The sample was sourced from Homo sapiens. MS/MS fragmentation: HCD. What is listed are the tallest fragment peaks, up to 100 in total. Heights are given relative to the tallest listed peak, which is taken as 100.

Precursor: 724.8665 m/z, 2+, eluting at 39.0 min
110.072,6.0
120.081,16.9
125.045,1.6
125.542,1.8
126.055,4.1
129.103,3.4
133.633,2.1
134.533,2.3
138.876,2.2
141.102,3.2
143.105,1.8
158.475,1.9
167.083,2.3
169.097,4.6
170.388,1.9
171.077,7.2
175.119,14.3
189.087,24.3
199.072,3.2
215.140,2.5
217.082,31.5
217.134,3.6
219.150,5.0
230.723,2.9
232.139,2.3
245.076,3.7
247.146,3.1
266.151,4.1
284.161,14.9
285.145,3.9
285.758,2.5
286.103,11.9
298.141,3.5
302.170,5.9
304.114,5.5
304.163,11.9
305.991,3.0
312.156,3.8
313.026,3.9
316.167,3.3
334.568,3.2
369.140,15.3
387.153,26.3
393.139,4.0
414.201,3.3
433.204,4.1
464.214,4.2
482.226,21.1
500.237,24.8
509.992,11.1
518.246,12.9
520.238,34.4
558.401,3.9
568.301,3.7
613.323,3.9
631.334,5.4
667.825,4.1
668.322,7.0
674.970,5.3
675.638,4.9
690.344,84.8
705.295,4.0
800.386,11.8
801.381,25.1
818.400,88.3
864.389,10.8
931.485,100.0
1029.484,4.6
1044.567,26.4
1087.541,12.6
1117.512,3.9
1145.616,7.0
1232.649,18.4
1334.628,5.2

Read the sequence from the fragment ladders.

Precursor m/z = 724.8665, charge = 2+, neutral mass = 1447.718 Da.

We read the y series from the C-terminus, starting from water plus a proton (19.018):
y1 175.119: +156.101 = R
y2 304.163: +129.044 = E
y3 433.204: +129.041 = E
y4 520.238: +87.034 = S
y6 690.344: +170.106 = a gap that fits A + V, or G + L/I (order open)
y7 818.400: +128.056 = Q
y8 931.485: +113.085 = L/I
y9 1044.567: +113.082 = L/I
y10 1145.616: +101.049 = T
y11 1232.649: +87.033 = S
From the final y ion to the whole peptide (MH+): 216.08 = a gap that fits D + T, or E + S (order open)

b-ion ladder, read starting at the N-terminus, from a single proton (1.007):
b2 217.082: +216.075 = a gap that fits D + T, or E + S (order open)
b3 304.114: +87.032 = S
b5 518.246: +214.132 = a gap that fits L/I + T (order open)
b6 631.334: +113.088 = L/I

These singly charged ions give only part of the sequence: [216.075]STLLQ[170.106]SEER. L = Leu or Ile.

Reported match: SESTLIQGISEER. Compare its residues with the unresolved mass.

SE weighs 216.075, for the gap of 216.075.
GI weighs 170.106, for the gap of 170.106.
Calculated mass 1447.715 Da; observed 1447.718 Da.

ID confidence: 99%
Marked peaks:
y_1+	175.12
y_2+	304.16
y_3+	433.20
y_4+	520.24
y_6+	690.34
y_7+	818.40
y_8+	931.49
y_9+	1044.57
y_10+	1145.62
y_11+	1232.65
b_2+	217.08
b_3+	304.11
b_5+	518.25
b_6+	631.33
y_7-H2O+	800.39
y_7-NH3+	801.38
b_2-H2O+	199.07
b_3-H2O+	286.10
b_4-H2O+	387.15
b_5-H2O+	500.24
b_6-H2O+	613.32
a_2+	189.09
int(TL)	215.14
int(STL-H2O)	284.16
int(STL)	302.17